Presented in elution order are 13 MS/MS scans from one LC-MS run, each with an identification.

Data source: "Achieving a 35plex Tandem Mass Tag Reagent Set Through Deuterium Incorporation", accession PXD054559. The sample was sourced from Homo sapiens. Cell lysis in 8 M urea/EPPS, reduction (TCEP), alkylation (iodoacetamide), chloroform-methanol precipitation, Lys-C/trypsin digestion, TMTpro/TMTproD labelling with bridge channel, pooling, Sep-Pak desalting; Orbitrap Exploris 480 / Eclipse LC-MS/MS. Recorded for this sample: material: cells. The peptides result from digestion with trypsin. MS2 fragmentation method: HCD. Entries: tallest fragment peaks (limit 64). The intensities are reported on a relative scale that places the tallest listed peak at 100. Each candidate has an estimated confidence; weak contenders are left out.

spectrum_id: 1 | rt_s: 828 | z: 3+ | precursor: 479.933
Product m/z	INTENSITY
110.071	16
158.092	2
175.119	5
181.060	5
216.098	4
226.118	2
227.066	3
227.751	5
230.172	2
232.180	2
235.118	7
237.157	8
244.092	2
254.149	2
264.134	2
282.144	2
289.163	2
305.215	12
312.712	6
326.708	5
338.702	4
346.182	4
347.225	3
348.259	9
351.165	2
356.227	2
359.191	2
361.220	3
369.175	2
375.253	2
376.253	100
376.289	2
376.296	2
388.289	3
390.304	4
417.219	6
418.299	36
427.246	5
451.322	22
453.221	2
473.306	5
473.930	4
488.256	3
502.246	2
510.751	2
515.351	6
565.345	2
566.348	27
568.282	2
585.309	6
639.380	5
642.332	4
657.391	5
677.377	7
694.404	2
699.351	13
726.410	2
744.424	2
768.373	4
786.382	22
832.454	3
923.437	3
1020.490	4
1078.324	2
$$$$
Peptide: (tmtpro)-LPHSGGPAAGGGR (confidence 0.99)
Formula: C55[13C]7H101N19[15N]2O18
Marked peaks:
ion	m/z
b1	418.299
y10	786.382
immonium H	110.071
y9	699.351
whole tag	305.215
y7	585.309
b2	515.351
y5	417.219
b6^2	427.246
b3^2	326.708
y1	175.119
a1	390.304
y4	346.182
precursor-H2O^3	473.930
y8	642.332
y12	1020.490
y10-H2O	768.373
b4-H2O^2	361.220
y6	488.256
y11	923.437
y11-H2O^2	453.221
y7-NH3	568.282
y1-NH3	158.092
internal GPA	226.118
y12^2	510.751
y3	289.163

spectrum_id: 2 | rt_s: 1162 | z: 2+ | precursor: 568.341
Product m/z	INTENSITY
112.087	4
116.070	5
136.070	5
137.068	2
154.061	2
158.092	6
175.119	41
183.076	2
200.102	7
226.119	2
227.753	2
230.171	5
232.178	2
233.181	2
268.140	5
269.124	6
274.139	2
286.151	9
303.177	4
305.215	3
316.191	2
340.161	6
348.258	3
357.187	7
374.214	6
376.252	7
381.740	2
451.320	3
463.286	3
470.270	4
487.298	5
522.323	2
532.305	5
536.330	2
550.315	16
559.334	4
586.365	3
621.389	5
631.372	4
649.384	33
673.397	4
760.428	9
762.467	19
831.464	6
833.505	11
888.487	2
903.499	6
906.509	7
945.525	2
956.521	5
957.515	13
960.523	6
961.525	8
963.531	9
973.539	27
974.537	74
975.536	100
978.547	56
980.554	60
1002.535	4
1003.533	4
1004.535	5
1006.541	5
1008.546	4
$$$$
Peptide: (tmtpro)-ASSVLAQR (confidence 0.99)
Formula: C42[13C]7H87N13[15N]2O15
Marked peaks:
ion	m/z
y1	175.119
b4	649.384
b5	762.467
b3	550.315
b6	833.505
y7	760.428
y2-NH3	286.151
y3-NH3	357.187
b1	376.252
y3	374.214
y1-NH3	158.092
a4	621.389
b3-H2O	532.305
y4	487.298
immonium R-NH3	112.087
y6	673.397
y2	303.177
b4-H2O	631.372
precursor-H2O^2	559.334
y4-NH3	470.270
b2	463.286
y5	586.365
whole tag	305.215
a1	348.258
a3	522.323
internal SSV	274.139

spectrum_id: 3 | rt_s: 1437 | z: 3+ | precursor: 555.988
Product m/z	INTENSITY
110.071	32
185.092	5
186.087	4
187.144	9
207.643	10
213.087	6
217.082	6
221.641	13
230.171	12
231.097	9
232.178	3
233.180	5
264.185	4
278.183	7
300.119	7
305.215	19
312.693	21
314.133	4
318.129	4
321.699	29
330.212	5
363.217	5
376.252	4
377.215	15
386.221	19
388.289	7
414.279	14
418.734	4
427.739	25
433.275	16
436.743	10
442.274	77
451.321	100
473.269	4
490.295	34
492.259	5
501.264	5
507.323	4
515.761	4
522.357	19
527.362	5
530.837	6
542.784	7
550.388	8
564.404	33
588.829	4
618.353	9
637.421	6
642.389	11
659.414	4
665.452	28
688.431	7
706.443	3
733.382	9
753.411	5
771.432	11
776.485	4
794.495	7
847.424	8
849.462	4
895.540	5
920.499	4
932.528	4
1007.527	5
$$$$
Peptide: (tmtpro)-HISETETLK(tmtpro) (confidence 0.90)
Formula: C61[13C]14H126N14[15N]4O23
Marked peaks:
ion	m/z
y1	451.321
b1	442.274
y2	564.404
immonium H	110.071
b3^2	321.699
y3	665.452
b5-H2O^2	427.739
b3-H2O^2	312.693
b4^2	386.221
whole tag	305.215
b4-H2O^2	377.215
a1	414.279
b1^2	221.641
b4	771.432
b3	642.389
b5^2	436.743
internal ET	231.097
internal SET-H2O	300.119
b2^2	278.183
b7-H2O^2	542.784
y4	794.495
internal ET-H2O	213.087
internal SE	217.082
b6^2	501.264
a2	527.362
y5	895.540
b6-H2O^2	492.259
internal SET	318.129
y4-H2O	776.485

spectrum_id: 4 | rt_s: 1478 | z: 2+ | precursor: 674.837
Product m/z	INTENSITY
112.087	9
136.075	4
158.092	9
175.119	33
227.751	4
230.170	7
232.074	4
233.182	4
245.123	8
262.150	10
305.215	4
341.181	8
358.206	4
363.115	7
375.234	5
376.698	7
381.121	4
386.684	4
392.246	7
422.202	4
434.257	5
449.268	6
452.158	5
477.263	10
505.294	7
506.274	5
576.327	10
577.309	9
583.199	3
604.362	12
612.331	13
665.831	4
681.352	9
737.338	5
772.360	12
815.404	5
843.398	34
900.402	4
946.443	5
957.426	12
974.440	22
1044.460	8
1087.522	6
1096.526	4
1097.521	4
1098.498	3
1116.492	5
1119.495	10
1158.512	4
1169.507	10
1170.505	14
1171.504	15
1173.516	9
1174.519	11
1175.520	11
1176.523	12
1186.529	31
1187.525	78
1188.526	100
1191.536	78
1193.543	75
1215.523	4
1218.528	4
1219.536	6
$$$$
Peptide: (tmtpro)-SGYC(cam)AMISR (confidence 0.99)
Formula: C50[13C]7H94N14[15N]2O17S2
Marked peaks:
ion	m/z
b5	843.398
y1	175.119
b6	974.440
b3	612.331
b4	772.360
y8	957.426
y2	262.150
immonium R-NH3	112.087
y5	577.309
y1-NH3	158.092
y2-NH3	245.123
internal C(cam)AM	363.115
b1	392.246
b2	449.268
b7	1087.522
y4	506.274
y3	375.234
a5	815.404
y6	737.338
a6	946.443
internal GYC(cam)A	452.158
internal GYC(cam)	381.121
whole tag	305.215
y3-NH3	358.206
precursor-H2O^2	665.831
y7	900.402
immonium Y	136.075

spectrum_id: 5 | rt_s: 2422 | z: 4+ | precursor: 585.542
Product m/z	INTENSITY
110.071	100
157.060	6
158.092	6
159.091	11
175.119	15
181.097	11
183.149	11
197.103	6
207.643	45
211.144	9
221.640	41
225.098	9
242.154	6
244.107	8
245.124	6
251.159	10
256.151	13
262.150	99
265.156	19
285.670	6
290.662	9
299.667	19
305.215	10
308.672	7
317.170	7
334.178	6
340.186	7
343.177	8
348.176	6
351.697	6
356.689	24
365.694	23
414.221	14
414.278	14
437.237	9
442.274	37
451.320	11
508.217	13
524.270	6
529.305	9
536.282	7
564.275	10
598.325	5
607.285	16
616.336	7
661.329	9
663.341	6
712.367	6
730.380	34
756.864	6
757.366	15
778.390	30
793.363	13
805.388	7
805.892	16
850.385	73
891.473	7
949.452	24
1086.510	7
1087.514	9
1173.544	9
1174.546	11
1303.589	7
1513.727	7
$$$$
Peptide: (tmtpro)-HSSNPPLESHVGWVMDSR (confidence 0.99)
Formula: C95[13C]7H156N28[15N]2O31S
Marked peaks:
ion	m/z
immonium H	110.071
y2	262.150
y7	850.385
b1^2	221.640
b1	442.274
b4	730.380
y8	949.452
b4-H2O^2	356.689
b4^2	365.694
b3-H2O^2	299.667
b2^2	265.156
y5	607.285
y1	175.119
a1	414.278
b5^2	414.221
b2-H2O^2	256.151
y4	508.217
y6	793.363
internal PL-CO	183.149
immonium W	159.091
y10 13C	1174.546
whole tag	305.215
internal PLESH	564.275
internal SH	225.098
internal PPLE	437.237
internal PPLESH	661.329
y9 13C	1087.514
y10	1173.544
b2	529.305
internal PL	211.144
internal VGW	343.177
internal GW	244.107
y9	1086.510
y14^2	805.388
b3^2	308.672
internal PLE	340.186
b3	616.336
internal SH-CO	197.103
b4-H2O	712.367
y2-NH3	245.124
internal PPLES	524.270
y1-NH3	158.092
y13^2	756.864
internal PLESHV	663.341
b3-H2O	598.325

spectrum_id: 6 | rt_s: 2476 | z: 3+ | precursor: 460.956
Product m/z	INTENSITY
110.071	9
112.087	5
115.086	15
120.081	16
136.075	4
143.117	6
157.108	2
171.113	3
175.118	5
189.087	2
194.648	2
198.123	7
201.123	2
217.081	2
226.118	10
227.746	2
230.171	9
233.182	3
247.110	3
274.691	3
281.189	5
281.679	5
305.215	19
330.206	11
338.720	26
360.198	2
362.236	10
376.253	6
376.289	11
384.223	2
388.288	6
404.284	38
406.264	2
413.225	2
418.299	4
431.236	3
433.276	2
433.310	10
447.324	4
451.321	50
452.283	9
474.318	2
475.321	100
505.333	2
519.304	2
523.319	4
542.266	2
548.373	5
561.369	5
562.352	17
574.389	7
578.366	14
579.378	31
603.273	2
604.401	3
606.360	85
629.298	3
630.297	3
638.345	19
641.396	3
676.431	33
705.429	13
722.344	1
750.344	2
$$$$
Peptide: (tmtpro)-VAMVPQK(tmtpro) (confidence 0.98)
Formula: C50[13C]14H111N11[15N]4O15S
Marked peaks:
ion	m/z
b2	475.321
b3	606.360
y1	451.321
b1	404.284
y3	676.431
y2	579.378
y3^2	338.720
whole tag	305.215
y2-NH3	562.352
a3	578.366
b4	705.429
a1	376.289
y3-NH3^2	330.206
internal PQ	226.118
y1-H2O	433.310
internal PQ-CO	198.123
y2-NH3^2	281.679
y2-H2O	561.369
a2	447.324

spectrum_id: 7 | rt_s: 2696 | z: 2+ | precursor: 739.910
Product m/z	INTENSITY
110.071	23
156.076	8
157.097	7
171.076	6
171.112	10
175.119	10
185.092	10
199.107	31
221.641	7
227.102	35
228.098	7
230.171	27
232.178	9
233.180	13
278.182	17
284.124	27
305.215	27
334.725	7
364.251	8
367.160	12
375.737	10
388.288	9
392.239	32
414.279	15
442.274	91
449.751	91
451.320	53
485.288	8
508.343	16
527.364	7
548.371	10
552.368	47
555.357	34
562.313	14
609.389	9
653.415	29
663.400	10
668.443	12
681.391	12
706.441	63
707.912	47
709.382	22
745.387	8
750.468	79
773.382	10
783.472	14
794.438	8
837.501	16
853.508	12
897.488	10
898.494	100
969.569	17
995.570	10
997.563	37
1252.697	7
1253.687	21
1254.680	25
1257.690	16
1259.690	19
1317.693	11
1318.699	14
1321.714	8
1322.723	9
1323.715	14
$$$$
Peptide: (tmtpro)-SM(ox)SFPTGK(tmtpro) (confidence 0.90)
Formula: C53[13C]14H109N11[15N]4O19S
Marked peaks:
ion	m/z
y4	706.441
y1	451.320
precursor-CH4SO^2	707.912
whole tag	305.215
b4-CH4SO	709.382
y2	508.343
b3-CH4SO	562.313
y5	853.508
b4	773.382
y3	609.389
a4	745.387
a1	364.251

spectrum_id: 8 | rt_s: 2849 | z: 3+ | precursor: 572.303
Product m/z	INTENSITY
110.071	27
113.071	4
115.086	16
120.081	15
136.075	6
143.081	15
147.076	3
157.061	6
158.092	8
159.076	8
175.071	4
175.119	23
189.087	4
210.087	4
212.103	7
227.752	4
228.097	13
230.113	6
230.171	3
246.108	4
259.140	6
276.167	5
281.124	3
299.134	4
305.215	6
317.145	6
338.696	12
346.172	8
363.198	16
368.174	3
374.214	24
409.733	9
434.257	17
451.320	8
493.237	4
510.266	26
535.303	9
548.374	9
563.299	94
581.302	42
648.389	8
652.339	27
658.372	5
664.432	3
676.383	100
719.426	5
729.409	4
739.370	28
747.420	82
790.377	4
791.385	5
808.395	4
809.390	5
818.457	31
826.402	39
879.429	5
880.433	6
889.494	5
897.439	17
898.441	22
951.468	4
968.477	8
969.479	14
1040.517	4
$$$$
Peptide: (tmtpro)-EELAAASSAAFSTR (confidence 0.99)
Formula: C67[13C]7H120N18[15N]2O26
Marked peaks:
ion	m/z
b3	676.383
b2	563.299
b4	747.420
y5	581.302
y8	826.402
b5	818.457
y7	739.370
y6	652.339
y4	510.266
y1	175.119
b1	434.257
y9	897.439
internal AA-CO	115.086
y3	363.198
internal AA	143.081
immonium F	120.081
internal ASS-H2O	228.097
a2	535.303
y3-NH3	346.172
internal AS	159.076
a3	648.389
y1-NH3	158.092
y10	968.477
internal AAS-H2O	212.103
y2-NH3	259.140
whole tag	305.215
internal AASS	317.145
internal SS-H2O	157.061
internal AAS	230.113
b3-H2O	658.372
b6	889.494
a4	719.426
y2	276.167
y9-H2O	879.429
y8-H2O	808.395
internal SS	175.071
y4-NH3	493.237
internal ST	189.087
b4-H2O	729.409
internal ASS	246.108
internal SS-CO	147.076

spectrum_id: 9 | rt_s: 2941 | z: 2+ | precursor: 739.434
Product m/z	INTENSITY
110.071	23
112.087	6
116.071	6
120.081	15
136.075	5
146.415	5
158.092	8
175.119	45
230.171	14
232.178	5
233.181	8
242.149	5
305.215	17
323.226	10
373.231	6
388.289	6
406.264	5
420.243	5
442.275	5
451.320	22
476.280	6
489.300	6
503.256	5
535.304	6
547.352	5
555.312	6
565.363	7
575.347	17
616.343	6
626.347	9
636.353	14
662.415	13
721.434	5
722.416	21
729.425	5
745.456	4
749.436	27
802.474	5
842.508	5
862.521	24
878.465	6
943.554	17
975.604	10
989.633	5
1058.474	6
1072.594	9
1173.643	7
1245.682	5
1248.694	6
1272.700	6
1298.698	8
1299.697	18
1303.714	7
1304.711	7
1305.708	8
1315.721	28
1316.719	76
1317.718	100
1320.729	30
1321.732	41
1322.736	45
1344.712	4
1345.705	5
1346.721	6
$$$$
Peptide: (tmtpro)-TETLLLQAER (confidence 0.99)
Formula: C58[13C]7H113N15[15N]2O21
Marked peaks:
ion	m/z
y1	175.119
b4	749.436
b5	862.521
y8	943.554
whole tag	305.215
b3	636.353
b6	975.604
y9	1072.594
y1-NH3	158.092
b2	535.304
y5	616.343
immonium R-NH3	112.087
y6	729.425
b1	406.264
y7	842.508
y4	503.256

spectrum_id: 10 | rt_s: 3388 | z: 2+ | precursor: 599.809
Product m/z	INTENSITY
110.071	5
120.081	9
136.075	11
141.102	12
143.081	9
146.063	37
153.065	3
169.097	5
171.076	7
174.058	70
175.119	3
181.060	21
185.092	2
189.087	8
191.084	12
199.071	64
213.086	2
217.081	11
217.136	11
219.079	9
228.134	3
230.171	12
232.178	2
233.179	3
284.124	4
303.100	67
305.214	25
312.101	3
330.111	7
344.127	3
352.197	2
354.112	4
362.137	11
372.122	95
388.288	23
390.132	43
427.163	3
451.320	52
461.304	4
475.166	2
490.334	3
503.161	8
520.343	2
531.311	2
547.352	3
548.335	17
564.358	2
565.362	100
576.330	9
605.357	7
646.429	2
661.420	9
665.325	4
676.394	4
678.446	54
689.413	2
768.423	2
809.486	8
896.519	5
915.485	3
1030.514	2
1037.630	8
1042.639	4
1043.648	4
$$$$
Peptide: (ac)-MESMLNK(tmtpro) (confidence 0.99)
Formula: C44[13C]7H88N10[15N]2O16S2
Marked peaks:
ion	m/z
y2	565.362
b3-H2O	372.122
b1	174.058
b2	303.100
internal ES-H2O	199.071
y3	678.446
y1	451.320
b3	390.132
a1	146.063
whole tag	305.214
y2-NH3	548.335
internal SM-CO	191.084
a3	362.137
internal ES	217.081
y3-NH3	661.420
internal SM	219.079
internal ES-CO	189.087
b4-H2O	503.161
y4	809.486
y5	896.519
y2-H2O	547.352
internal LN	228.134

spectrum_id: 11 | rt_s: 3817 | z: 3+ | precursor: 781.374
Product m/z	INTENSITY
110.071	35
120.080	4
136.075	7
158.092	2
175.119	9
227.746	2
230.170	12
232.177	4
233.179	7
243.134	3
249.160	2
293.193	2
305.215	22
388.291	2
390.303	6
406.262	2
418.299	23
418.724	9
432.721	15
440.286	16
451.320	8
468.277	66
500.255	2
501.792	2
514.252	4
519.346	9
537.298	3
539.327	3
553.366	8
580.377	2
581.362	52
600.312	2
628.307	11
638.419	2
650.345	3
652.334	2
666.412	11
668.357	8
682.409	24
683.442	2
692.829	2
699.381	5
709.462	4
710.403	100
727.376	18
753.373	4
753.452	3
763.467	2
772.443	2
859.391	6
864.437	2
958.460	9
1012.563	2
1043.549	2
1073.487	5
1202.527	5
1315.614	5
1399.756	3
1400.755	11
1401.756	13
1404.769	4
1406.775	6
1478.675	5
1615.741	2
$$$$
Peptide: (tmtpro)-YC(cam)VHYLEDVGSFEYTR (confidence 0.99)
Formula: C100[13C]7H153N23[15N]2O32S
Marked peaks:
ion	m/z
b1	468.277
immonium H	110.071
whole tag	305.215
b3	727.376
a1	440.286
b4^2	432.721
b2	628.307
y1	175.119
y8	958.460
immonium Y	136.075
y7	859.391
y12	1478.675
y11	1315.614
a3	699.381
y9	1073.487
y10	1202.527
b5^2	514.252
immonium F	120.080
a2	600.312
b8^2	692.829
b4	864.437
y1-NH3	158.092
y13	1615.741

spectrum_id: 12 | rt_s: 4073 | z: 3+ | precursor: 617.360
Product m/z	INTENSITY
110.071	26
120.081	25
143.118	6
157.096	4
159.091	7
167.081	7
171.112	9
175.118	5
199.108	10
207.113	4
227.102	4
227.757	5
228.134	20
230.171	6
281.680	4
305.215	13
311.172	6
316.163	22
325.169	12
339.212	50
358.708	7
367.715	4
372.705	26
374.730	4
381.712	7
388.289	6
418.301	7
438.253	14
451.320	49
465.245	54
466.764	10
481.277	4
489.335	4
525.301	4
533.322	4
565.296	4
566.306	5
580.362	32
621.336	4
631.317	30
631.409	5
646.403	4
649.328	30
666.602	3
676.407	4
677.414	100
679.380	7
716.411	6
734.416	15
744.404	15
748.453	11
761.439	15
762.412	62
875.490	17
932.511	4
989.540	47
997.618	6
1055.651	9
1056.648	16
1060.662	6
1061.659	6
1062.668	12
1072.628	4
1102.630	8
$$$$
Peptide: (tmtpro)-C(cam)PSILGGLAPEK(tmtpro) (confidence 0.99)
Formula: C70[13C]14H142N16[15N]4O23S
Marked peaks:
ion	m/z
y3	677.414
b4	762.412
b1	465.245
y3^2	339.212
y1	451.320
b7	989.540
y2	580.362
b3	649.328
b3-H2O	631.317
internal LGG	228.134
b5	875.490
b4-H2O	744.404
a4	734.416
whole tag	305.215
y4	748.453
internal PE-CO	199.108
internal LG	171.112
b8	1102.630
internal LG-CO	143.118
b6	932.511
y2-H2O^2	281.680
internal PSILGG	525.301
a3	621.336
internal PE	227.102
y4^2	374.730

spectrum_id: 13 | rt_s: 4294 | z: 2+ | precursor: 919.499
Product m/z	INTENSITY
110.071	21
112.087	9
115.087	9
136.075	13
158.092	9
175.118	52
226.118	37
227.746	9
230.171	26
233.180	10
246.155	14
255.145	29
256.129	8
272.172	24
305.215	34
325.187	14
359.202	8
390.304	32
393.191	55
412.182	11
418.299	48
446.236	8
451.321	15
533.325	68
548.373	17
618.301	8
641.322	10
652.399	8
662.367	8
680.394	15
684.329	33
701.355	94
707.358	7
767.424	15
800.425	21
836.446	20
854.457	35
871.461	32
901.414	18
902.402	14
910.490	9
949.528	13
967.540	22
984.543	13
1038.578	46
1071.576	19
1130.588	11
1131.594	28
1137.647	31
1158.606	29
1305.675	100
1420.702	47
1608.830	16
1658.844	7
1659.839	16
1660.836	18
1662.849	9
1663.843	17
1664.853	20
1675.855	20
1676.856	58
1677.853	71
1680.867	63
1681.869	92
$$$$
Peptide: (tmtpro)-IDFSSIAVPGTSSPR (confidence 0.99)
Formula: C75[13C]7H133N19[15N]2O26
Marked peaks:
ion	m/z
y13	1305.675
y7	701.355
b2	533.325
y1	175.118
b1	418.299
y14	1420.702
b7	1038.578
b5	854.457
whole tag	305.215
y7-NH3	684.329
a1	390.304
y9	871.461
b8	1137.647
y2-NH3	255.145
y12	1158.606
y2	272.172
b6	967.540
y8	800.425
b5-H2O	836.446
y11	1071.576
b3	680.394
b4	767.424
internal AVPG	325.187
y10	984.543
b6-H2O	949.528
precursor-H2O^2	910.490
immonium R-NH3	112.087
y1-NH3	158.092
internal PGT	256.129
y3	359.202
y4	446.236
a3	652.399